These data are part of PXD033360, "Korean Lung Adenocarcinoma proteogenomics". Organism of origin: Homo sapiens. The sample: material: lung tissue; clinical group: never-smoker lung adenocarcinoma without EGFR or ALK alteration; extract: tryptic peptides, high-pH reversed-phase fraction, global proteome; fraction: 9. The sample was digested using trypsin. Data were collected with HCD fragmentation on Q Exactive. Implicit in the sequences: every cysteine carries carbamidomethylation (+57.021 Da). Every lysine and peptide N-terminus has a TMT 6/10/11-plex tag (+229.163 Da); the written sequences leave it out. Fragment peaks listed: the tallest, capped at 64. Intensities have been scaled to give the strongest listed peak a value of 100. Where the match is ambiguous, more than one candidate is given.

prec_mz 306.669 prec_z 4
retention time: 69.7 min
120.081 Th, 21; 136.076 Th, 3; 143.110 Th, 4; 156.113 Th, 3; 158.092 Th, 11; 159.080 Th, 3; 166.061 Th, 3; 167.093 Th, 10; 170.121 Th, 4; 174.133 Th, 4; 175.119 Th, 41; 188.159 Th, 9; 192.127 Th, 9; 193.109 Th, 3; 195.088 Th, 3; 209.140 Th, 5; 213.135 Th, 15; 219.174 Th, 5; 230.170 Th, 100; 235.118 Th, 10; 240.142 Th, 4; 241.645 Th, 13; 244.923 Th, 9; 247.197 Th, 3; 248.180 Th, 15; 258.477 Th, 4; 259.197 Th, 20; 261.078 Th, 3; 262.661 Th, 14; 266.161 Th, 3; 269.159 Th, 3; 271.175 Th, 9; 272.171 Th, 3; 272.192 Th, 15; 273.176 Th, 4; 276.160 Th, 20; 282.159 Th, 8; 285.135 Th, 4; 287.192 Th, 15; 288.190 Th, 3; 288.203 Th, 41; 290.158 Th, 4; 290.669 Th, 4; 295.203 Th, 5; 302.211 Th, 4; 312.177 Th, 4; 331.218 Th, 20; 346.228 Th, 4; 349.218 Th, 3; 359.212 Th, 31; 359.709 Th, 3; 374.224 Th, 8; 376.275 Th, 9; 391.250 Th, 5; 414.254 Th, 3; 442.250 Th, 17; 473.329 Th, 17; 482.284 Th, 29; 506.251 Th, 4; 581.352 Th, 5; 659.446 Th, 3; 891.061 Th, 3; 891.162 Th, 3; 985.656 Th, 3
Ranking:
  EM[+15.9949]HVGHLR: 0.99
Modified residues: oxidation on M2
Calculated mass: 1222.6444 Da
Backbone bonds with an ion: 7 of 7
From protein: Arginine--tRNA ligase, cytoplasmic (RARS1, P54136)
Protein positions: 206-213
Species: Homo sapiens
Residues whose order the peaks leave open: none
Matched peaks:
- y1, 175.119
- y2, 288.203
- y3++, 213.135
- y4, 482.284
- y4++, 241.645
- y5, 581.352
- y6++, 359.709
- y6+++, 240.142
- b1, 359.212
- b2, 506.251
- y1-NH3, 158.092
- y2-NH3, 271.175
- b2-CH4SO, 442.250
- a1, 331.218
- precursor-CH4SO++++, 290.669
- intact tag, 230.170